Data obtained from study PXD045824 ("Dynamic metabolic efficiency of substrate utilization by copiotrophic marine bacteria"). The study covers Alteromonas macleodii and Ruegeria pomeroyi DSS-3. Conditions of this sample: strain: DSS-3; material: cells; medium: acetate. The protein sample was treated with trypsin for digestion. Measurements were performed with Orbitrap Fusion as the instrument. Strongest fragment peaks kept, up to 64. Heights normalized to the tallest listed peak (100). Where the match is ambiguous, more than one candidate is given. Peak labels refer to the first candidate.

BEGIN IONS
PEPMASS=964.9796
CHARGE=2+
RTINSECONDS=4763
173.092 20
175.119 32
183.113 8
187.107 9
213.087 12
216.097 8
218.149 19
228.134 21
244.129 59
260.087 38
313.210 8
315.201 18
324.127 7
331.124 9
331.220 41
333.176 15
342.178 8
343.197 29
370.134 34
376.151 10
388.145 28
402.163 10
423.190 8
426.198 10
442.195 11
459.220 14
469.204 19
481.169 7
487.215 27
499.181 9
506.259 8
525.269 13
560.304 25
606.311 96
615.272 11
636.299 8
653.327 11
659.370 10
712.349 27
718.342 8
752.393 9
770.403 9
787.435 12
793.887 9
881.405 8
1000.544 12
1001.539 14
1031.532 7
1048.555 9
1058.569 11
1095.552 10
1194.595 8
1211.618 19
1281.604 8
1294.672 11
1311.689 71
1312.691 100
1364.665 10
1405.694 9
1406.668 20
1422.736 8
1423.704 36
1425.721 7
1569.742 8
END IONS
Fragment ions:
- y(1) +R, 175.119
- y(2) +R, 331.220
- y(9), 1048.555
- y(10) +Y, 1211.618
- y(10)++, 606.311
- y(12) +PD, 1423.704
- y(12)++, 712.349
- y(13)++ +Y, 793.887
- b(2) +TA, 173.092
- b(3) +A, 244.129
- b(4) +V, 343.197
- b(5) +Y, 506.259
- b(7) +PD, 718.342
- b(8) +Y, 881.405
- y(2)-H2O, 313.210
- y(9)-NH3, 1031.532
- y(10)-NH3, 1194.595
- y(12)-H2O, 1405.694
- y(12)-NH3, 1406.668
- y(13)-NH3, 1569.742
- a(4), 315.201
- internal YPD, 376.151
Top candidate: TAAVYPDYPSVVYGDRR (0.99)
Mods: none
Formula: C87H129N23O27
Taxon: Ruegeria pomeroyi
Observed mass: 1927.945 Da
Likely co-fragmented peptide: GASGDVQPDVNVQVNLDAK/2 at m/z 963.48, with b(3) 216.097, y(2) 218.149, y(3) 333.176, b(5) 388.145, b(6) 487.215, y(5) 560.304, b(7) 615.272, y(6) 659.370, y(7) 787.435, y(9) 1000.544, y(12) 1311.689